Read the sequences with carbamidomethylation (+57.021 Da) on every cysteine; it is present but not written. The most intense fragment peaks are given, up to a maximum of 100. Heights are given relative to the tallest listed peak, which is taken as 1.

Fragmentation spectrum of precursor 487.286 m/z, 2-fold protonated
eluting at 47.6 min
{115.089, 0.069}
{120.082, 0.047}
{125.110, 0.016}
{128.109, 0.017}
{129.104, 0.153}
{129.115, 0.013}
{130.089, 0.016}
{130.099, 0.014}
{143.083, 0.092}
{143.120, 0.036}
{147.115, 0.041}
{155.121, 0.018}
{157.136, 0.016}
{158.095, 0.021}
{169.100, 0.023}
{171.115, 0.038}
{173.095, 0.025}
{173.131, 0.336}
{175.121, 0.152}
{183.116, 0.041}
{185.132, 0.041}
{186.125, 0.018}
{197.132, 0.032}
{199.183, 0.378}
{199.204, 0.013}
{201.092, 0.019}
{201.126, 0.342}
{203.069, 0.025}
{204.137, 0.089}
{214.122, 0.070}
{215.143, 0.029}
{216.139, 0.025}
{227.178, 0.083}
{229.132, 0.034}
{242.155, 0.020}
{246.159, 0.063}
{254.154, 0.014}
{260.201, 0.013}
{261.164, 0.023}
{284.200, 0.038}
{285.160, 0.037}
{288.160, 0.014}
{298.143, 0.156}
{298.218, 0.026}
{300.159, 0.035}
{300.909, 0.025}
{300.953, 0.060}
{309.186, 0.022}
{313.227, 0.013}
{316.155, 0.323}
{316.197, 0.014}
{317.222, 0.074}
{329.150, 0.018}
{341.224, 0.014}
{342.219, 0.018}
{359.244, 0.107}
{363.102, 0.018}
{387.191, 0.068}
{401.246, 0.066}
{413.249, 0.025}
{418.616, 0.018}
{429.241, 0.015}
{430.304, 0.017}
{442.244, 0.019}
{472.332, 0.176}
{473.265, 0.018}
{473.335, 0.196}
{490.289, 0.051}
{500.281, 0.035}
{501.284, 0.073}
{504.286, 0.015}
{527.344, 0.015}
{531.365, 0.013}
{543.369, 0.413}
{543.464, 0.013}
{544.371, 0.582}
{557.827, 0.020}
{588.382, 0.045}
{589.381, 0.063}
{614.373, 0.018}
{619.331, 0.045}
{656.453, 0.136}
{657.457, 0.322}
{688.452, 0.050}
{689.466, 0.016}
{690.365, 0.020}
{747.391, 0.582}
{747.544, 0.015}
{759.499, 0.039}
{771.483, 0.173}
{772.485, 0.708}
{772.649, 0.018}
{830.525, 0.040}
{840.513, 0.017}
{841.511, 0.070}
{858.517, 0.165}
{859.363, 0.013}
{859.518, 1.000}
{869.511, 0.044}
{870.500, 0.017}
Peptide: LIGAEALMR - very high
Molecular formula: C42H76N12O12S
Calculated monoisotopic mass: 972.5426 Da
Assignments: 747.391 is y7 | 199.183 is a2 | 175.121 is y1 | 227.178 is b2 | 490.289 is y4 | 619.331 is y5 | 284.200 is b3 | 158.095 is y1-NH3 | 690.365 is y6 | 129.115 is immonium R
Probably mixed in: ISDIALIAR (2+), giving 201.126 is b2 | 246.159 is y2 | 316.155 is b3 | 359.244 is y3 | 429.241 is b4 | 472.332 is y4 | 500.281 is b5 | 543.369 is y5 | 656.453 is y6 | 771.483 is y7 | 858.517 is y8

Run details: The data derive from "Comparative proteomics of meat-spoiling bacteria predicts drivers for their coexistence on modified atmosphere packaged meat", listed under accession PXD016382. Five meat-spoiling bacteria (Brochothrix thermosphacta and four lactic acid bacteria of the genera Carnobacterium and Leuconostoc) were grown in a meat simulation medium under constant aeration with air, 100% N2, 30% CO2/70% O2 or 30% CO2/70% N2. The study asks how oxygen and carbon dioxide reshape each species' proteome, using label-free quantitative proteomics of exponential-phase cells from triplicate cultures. Conditions of this sample: material: bacterial cells; medium: meat simulation medium; time: exponential growth phase. The peptides result from digestion with trypsin. Acquisition details: instrument Q Exactive HF-X, fragmentation HCD.